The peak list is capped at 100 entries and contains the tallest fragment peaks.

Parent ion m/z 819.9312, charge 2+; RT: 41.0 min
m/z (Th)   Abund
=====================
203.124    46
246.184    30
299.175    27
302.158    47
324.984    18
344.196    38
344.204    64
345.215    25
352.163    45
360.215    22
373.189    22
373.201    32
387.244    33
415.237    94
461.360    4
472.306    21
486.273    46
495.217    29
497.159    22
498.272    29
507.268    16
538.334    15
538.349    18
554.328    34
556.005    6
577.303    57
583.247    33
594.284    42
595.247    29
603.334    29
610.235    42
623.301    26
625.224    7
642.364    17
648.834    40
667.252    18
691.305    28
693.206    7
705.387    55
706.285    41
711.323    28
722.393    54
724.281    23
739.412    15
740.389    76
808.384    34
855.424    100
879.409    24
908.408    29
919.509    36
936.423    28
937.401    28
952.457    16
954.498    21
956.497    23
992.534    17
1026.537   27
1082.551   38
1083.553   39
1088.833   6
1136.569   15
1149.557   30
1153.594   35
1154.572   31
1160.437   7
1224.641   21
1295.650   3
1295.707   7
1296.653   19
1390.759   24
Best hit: MVLAAAGAVN[+0.9840]HDELVK, probability 98%
Mods: deamidation on N10
Theoretical neutral mass: 1637.8447 Da
Explained intensity: 43%
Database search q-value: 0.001
From protein: mitochondrial processing peptidase (CHLRE_12g523850v5, A8J5P7)
Residues: 241-256
Taxon: Chlamydomonas reinhardtii
Measured neutral mass: 1637.848 Da
Order not shown by the fragments: M1-L3, G7-A8, D12-L14, V15-K16
Peak labels: 203.124 [a2] | 246.184 [y2] | 299.175 [internal AGAV] | 344.204 [b3] | 352.163 [internal VN[+0.9840]H] | 387.244 [a4] | 415.237 [b4] | 486.273 [b5] | 577.303 [y11++] | 603.334 [y5] | 722.393 [y6-H2O] | 740.389 [y6] | 855.424 [y7] | 954.498 [y8] | 1082.551 [y10] | 1083.553 [y10 13C] | 1136.569 [y11-NH3] | 1153.594 [y11] | 1224.641 [y12] | 1295.650 [y13] | 1390.759 [y14-H2O]

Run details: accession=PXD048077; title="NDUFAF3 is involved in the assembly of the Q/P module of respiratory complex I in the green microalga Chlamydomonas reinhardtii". Biological source: Chlamydomonas reinhardtii. Recorded for this sample: material: purified mitochondria; extract: immunoprecipitation eluate. For digestion, trypsin was used. For these measurements the instrument was Q Exactive.